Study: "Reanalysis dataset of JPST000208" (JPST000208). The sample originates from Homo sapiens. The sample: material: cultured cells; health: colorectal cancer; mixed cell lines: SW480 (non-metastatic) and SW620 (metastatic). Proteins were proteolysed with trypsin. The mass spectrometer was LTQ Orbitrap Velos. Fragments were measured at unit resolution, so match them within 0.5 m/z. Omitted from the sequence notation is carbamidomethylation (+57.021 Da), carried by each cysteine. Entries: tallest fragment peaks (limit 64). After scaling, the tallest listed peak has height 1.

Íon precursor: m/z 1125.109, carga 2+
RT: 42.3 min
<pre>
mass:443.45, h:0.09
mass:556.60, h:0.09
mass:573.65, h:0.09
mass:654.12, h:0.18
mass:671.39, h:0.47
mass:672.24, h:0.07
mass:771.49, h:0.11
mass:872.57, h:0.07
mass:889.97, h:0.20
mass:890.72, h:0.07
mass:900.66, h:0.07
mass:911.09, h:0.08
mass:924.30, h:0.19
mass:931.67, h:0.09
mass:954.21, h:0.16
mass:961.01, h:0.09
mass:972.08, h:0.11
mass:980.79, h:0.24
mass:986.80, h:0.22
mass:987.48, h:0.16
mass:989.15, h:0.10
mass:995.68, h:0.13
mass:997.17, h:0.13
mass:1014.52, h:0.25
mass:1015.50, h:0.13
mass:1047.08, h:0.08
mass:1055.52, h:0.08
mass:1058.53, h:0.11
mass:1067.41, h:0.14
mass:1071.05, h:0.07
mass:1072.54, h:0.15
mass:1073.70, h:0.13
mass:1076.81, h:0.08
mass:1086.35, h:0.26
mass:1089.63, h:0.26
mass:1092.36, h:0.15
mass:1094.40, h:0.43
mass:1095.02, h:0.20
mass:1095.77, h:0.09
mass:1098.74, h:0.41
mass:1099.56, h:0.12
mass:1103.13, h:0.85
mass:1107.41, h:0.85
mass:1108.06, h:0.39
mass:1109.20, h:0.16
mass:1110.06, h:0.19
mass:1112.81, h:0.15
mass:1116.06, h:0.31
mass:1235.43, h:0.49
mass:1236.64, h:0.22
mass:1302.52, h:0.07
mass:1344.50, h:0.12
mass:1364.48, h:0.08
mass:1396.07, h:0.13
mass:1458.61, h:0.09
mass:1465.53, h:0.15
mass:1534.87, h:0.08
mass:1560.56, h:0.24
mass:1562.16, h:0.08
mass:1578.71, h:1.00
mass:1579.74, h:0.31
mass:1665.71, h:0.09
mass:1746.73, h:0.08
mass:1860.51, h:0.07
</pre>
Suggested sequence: KLSRADLTEYLSTHYKAPR - high
PTMs: none
Monoisotopic mass: 2248.1964 Da
Matched intensity: 36%
Backbone bonds with an ion: 10 of 18
Protein match: Cytochrome b-c1 complex subunit 1, mitochondrial (UQCRC1, P31930)
Location: 210-228
Species: Homo sapiens
Ions assigned:
* 771.49 = y6
* 872.57 = y7
* 1072.54 = y9
* 1235.43 = y10
* 1364.48 = y11
* 1465.53 = y12
* 1578.71 = y13
* 961.01 = y16 2+
* 671.39 = b6
* 1014.52 = b9
* 889.97 = b15 2+
* 954.21 = b16 2+
* 1055.52 = y9-NH3
* 1746.73 = y15-H2O
* 995.68 = y17-H2O 2+
* 654.12 = b6-NH3
* 1116.06 = parent-H2O 2+
* 672.24 = b6 isotope
* 1015.50 = b9 isotope
* 1579.74 = y13 isotope